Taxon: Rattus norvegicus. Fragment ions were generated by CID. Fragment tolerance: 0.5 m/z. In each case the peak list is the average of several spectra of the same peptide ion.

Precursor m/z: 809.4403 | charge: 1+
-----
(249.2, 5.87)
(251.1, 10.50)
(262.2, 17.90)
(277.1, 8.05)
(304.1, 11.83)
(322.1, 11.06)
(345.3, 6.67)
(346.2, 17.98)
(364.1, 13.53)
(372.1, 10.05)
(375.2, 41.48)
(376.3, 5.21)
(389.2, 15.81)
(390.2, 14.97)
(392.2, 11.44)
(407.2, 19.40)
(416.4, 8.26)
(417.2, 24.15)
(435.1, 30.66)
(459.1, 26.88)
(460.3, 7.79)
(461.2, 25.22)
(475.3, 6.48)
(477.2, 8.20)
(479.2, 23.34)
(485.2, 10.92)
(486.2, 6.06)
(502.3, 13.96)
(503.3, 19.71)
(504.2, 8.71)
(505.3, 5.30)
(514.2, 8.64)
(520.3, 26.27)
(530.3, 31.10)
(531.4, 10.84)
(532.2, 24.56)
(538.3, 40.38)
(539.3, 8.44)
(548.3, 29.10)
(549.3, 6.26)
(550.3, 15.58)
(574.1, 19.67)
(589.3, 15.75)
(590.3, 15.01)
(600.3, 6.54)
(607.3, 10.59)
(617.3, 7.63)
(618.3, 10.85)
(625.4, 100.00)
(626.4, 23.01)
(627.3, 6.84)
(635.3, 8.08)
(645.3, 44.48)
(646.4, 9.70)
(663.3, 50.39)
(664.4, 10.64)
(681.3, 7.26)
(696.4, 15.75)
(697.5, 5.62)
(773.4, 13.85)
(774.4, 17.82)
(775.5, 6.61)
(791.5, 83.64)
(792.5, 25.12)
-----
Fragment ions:
y(2)	262.2
y(3)	375.2
y(3) 13C	376.3
a(4)	407.2
b(4)-H2O	417.2
b(4)	435.1
y(4)-H2O or a(5)	520.3
b(5)-H2O	530.3
b(5)-H2O 13C	531.4
y(4)	538.3
y(4) 13C	539.3
b(5)	548.3
b(5) 13C	549.3
y(5)-H2O	607.3
y(5)	625.4
y(5) 13C	626.4
a(6)	635.3
b(6)-H2O	645.3
b(6)-H2O 13C	646.4
b(6)	663.3
b(6) 13C	664.4
y(6)	696.4
y(6) 13C	697.5
precursor-H2O	791.5
Candidate peptides:
1) LASYLDK | 99%
Modified residues: none
Formula: C37H60N8O12
Residues whose order the peaks leave open: none